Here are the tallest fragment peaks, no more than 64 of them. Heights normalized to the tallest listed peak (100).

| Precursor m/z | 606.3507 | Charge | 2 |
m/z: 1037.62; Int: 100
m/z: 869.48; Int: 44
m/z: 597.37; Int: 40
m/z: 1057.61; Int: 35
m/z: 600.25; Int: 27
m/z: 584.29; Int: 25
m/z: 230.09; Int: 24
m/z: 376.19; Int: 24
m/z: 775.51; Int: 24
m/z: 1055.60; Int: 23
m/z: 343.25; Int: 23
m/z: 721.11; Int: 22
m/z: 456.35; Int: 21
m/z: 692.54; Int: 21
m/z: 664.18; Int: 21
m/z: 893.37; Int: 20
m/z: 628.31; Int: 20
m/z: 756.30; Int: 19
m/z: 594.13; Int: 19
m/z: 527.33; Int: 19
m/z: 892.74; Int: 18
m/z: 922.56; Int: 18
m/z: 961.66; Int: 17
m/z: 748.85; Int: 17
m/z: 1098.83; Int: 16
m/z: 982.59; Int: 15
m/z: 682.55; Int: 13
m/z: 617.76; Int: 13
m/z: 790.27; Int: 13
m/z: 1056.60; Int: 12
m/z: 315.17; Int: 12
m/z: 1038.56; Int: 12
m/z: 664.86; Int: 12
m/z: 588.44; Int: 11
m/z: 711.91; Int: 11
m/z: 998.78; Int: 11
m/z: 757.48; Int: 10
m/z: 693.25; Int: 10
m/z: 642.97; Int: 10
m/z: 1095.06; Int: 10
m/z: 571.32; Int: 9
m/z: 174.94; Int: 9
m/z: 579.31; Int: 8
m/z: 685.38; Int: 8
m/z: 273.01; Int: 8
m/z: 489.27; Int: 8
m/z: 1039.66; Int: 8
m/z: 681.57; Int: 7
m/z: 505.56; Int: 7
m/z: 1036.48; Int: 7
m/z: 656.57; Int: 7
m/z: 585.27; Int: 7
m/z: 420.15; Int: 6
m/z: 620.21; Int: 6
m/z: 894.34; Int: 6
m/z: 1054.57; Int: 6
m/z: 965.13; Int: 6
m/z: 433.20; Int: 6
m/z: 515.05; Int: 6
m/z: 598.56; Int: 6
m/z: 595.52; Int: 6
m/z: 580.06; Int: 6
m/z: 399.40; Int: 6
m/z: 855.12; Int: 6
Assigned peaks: 584.29 (y4), 685.38 (y5 +T), 756.30 (y6 +A), 869.48 (y7 +L), 343.25 (b1 +(+229.16)-L), 456.35 (b2 +L), 527.33 (b3 +A), 628.31 (b4 +T), 775.51 (b5 +F), 922.56 (b6 +F), 1037.62 (b7 +D), 420.15 (y3-NH3), 315.17 (a1), 597.37 (p-H2O++), 585.27 (y4 isotope), 1038.56 (b7 isotope)
Likeliest peptide: (+229.16)-LLATFFDR (99%)
Modifications: a TMT 6/10/11-plex tag on the N-terminus | Elemental formula: C55[13C]4H91N12[15N]O14 | Theoretical neutral mass: 1210.6913 Da | Error: -3.7 ppm | Matched intensity: 40% | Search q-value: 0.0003 | Protein match: Nucleus accumbens-associated protein 2 (NACC2, Q96BF6) | Species: Homo sapiens | Precursor neutral mass: 1210.687 Da | Order not shown by the fragments: none

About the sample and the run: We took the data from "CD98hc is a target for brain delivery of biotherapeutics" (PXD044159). The sample originates from Homo sapiens. The study engineers an Fc-based transport vehicle binding CD98hc (SLC3A2) to carry antibodies across the blood-brain barrier, and characterises its kinetics and biodistribution in knock-in mice and cynomolgus monkeys. These runs are TMT-multiplexed proteomics of isolated brain vessels (capillaries), likely used to profile membrane transporter targets such as CD98hc at the blood-brain barrier. The runs are two TMT sets, each split into 8 high-pH fractions. Proteins were digested with trypsin. Fragmentation by CID; spectra measured on Orbitrap Fusion. The fragment scans are low resolution (about ±0.5 m/z).